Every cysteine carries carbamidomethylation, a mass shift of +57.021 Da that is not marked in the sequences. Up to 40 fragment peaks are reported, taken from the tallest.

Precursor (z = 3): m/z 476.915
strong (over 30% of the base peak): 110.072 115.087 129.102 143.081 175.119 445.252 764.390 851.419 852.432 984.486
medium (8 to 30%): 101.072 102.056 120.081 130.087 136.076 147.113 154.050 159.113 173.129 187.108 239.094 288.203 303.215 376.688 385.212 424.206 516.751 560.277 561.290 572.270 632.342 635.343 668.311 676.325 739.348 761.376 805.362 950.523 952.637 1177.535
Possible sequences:
1. RRENEALDVGNR 0.90
PTMs: none; Elemental formula: C56H97N23O21; Matched intensity: 29%; Backbone bonds with an ion: 3 of 11; Source protein: PSP1 C-terminal domain-containing protein (Tb10.6k15.1070, Q38A41); Observed mass: 1427.723 Da
Ion assignments: b8 at 984.486; y1 at 175.119; y4 at 445.252; b7-NH3 at 852.432; Imm-E at 102.056; y5 at 560.277; b5-NH3 at 668.311; b6-NH3 at 739.348

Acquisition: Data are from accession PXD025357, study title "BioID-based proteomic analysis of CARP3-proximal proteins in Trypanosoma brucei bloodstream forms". Derived from Trypanosoma brucei. Protease for the digest: trypsin. The instrument was Q Exactive. Fragment m/z values are singly charged equivalents where a charge could be assigned, and as recorded otherwise.